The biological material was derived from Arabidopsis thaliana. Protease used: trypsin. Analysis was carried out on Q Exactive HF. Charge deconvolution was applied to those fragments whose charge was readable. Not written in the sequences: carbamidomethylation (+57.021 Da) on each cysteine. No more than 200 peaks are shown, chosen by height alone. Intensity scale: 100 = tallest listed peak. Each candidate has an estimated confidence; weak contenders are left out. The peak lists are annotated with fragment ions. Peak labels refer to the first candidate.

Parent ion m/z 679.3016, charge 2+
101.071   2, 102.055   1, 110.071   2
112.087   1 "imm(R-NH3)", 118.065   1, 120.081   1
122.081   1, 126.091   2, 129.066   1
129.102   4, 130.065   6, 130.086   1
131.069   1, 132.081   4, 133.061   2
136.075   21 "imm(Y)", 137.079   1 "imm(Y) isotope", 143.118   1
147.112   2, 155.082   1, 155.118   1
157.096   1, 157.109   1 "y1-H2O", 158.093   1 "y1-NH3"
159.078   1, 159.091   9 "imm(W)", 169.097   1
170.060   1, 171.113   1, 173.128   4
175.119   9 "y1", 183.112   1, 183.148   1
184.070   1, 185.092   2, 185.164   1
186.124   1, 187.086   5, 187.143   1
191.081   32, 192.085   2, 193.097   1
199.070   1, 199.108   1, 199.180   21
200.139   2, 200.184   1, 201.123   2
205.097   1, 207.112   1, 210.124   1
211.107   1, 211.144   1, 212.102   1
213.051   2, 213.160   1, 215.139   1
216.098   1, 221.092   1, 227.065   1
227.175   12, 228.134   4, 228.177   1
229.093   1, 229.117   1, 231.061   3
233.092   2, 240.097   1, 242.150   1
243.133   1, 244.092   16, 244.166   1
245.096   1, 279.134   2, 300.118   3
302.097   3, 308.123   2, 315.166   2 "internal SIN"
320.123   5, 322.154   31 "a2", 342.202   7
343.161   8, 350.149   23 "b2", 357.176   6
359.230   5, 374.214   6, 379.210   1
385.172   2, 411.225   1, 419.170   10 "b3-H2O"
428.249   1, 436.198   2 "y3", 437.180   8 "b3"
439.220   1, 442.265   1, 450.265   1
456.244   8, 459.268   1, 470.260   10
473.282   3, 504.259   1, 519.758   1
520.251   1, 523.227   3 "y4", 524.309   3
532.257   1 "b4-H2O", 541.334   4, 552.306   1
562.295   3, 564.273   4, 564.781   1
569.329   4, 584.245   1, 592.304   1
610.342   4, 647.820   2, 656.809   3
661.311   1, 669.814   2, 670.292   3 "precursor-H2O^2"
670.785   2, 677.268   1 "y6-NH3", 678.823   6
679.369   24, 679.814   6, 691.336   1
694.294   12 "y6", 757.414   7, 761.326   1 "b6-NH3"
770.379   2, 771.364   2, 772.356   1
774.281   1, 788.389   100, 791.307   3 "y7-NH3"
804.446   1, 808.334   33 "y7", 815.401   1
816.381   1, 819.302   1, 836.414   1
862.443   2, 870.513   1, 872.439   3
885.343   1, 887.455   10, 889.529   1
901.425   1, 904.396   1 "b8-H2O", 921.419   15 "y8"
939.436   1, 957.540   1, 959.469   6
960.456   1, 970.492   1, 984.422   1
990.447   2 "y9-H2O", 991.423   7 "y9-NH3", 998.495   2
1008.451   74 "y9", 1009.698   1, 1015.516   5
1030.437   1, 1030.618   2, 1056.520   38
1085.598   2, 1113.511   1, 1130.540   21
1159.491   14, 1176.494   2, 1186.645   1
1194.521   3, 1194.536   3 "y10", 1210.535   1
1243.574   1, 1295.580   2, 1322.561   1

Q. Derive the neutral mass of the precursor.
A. Neutral mass: 1356.589 Da; formula: (m/z − 1.00728) × 2.

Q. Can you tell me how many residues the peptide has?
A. The peptide is 11 residues long.

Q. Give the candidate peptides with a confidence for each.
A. YWSINNGSCTR
Match confidence: almost certain

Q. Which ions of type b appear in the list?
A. b2 and b3.

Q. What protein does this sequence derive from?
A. Transcriptional corepressor LEUNIG (LUG, Q9FUY2), residues 763 to 773; it is shared, with other genes numbering 3.

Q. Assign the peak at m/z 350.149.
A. The peak at m/z 350.149 is b2: the first 2 residues (YW), charge 1+.

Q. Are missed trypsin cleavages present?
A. No missed sites.